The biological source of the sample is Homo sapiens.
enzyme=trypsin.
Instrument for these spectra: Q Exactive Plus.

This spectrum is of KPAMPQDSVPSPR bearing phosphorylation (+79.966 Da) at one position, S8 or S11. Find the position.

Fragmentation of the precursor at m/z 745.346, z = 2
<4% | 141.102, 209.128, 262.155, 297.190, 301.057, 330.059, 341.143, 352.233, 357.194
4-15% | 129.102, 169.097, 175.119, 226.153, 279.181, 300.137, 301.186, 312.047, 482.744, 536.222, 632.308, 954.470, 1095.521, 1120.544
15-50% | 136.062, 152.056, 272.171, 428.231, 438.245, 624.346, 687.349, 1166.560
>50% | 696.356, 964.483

The modification is placed on S11, which gives KPAMPQDSVPS[Phospho]PR. A modification at S11 accounts for y4 at 536.222 and b9 at 954.470, whereas one at S8 does not.

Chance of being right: 0.99
Ions assigned:
  141.102 int(PA-CO)
  169.097 int(PA)
  175.119 y1
  209.128 b2-NH3
  226.153 b2
  272.171 y2
  279.181 b3-H2O
  297.190 b3
  300.137 int(PAM)
  341.143 int(PQD)
  428.231 b4
  438.245 y4-H3PO4
  482.744 y9-H3PO4^2
  536.222 y4
  624.346 y6-H3PO4
  632.308 y12-H3PO4^2
  696.356 prec-H3PO4^2
  954.470 b9
  964.483 y9-H3PO4
  1095.521 y10-H3PO4
  1120.544 b11-H3PO4
  1166.560 y11-H3PO4